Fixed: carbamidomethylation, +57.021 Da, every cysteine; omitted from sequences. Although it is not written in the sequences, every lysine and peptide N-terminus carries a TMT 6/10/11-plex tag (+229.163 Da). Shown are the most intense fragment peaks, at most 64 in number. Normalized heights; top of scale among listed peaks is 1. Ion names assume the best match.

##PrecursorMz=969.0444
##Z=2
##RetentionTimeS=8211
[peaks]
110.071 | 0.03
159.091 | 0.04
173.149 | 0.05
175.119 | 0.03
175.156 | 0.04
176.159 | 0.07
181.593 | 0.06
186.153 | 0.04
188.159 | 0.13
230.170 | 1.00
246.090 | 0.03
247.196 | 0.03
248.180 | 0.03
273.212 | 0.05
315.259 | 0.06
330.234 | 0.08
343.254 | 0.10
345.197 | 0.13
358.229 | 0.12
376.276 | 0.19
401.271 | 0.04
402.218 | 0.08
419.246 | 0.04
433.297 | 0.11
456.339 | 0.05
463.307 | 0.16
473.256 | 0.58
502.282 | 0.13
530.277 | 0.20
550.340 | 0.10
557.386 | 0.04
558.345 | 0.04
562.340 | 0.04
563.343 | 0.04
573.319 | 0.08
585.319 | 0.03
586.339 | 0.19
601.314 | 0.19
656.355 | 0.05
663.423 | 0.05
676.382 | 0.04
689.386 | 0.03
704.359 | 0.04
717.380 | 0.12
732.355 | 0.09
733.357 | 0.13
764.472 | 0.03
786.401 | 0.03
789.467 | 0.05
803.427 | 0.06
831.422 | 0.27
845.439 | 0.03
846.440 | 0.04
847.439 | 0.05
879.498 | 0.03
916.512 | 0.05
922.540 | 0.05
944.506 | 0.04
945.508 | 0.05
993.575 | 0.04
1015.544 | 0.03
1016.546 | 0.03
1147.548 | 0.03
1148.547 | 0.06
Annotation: 376.28: y(1), 463.31: y(2), 550.34: y(3), 663.42: y(4), 764.47: y(5), 922.54: y(7), 993.58: y(8), 676.38: y(11)^2, 358.23: b(1), 473.26: b(2), 586.34: b(3), 717.38: b(4), 831.42: b(5), 944.51: b(6), 1015.54: b(7), 330.23: a(1), 558.35: a(3), 689.39: a(4), 803.43: a(5), 916.51: a(6), 230.17: intact tag, 945.51: b(6) M+1, 1016.55: b(7) M+1
Top hit: QDLMNIAGTTLSSK (0.99)
Chemical formula: C77[13C]8H147N19[15N]2O27S
Monoisotopic mass: 1936.0705 Da
Precursor error: +1.9 ppm
Share of listed intensity explained: 56%
Residues the ladder does not order: G8-T9
Further peaks fit a co-eluting peptide: DGQAMLWDLNEGK (2+), giving 402.22: b(2), 433.30: y(2), 530.28: b(3), 562.34: y(3), 601.31: b(4), 732.36: b(5), 789.47: y(5), 845.44: b(6)

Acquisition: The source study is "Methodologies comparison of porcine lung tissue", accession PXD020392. The sample was prepared from Sus scrofa domesticus. Proteolysis: trypsin. Which instrument and fragmentation? Orbitrap Fusion Lumos and HCD.